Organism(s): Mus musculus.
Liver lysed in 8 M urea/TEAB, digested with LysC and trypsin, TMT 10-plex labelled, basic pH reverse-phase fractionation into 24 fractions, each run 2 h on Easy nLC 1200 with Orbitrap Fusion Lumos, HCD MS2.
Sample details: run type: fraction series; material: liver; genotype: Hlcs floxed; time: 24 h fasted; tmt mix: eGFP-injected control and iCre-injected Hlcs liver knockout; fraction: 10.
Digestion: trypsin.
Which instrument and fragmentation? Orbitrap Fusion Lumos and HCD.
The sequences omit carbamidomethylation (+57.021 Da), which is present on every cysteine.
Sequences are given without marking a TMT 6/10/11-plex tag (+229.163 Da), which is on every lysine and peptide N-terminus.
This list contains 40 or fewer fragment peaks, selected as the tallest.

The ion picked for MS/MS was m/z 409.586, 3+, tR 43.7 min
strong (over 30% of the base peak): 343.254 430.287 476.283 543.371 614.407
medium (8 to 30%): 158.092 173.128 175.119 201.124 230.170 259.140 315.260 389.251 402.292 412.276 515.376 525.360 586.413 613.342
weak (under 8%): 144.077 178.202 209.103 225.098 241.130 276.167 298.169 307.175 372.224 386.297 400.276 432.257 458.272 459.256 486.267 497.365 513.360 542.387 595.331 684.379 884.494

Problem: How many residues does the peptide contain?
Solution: Length: 9 residues.

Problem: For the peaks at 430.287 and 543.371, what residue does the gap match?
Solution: The difference is 113.084, which corresponds to leucine or isoleucine (L/I), residue mass 113.084.

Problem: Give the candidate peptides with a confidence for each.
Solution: ISLAHSLTR - 99%

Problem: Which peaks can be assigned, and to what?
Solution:
158.092 → y1-NH3
173.128 → internal-SL-CO
175.119 → y1
201.124 → internal-SL
209.103 → internal-AH
225.098 → internal-HS
230.170 → cleaved tag
259.140 → y2-NH3
276.167 → y2
298.169 → y5-H2O++
307.175 → y5++
315.260 → a1
343.254 → b1
372.224 → y3-NH3
389.251 → y3
402.292 → a2
412.276 → b2-H2O
430.287 → b2
458.272 → y4-H2O
459.256 → y4-NH3
476.283 → y4
515.376 → a3
525.360 → b3-H2O
543.371 → b3
586.413 → a4
595.331 → y5-H2O
613.342 → y5
614.407 → b4
684.379 → y6
884.494 → y8

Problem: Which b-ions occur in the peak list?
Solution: b1, b2, b3 and b4.

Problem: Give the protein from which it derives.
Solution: Complement C3 (C3, P01027), residues 283 to 291.

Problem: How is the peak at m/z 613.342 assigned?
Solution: m/z 613.342: y5, the last 5 residues (HSLTR), charge 1+.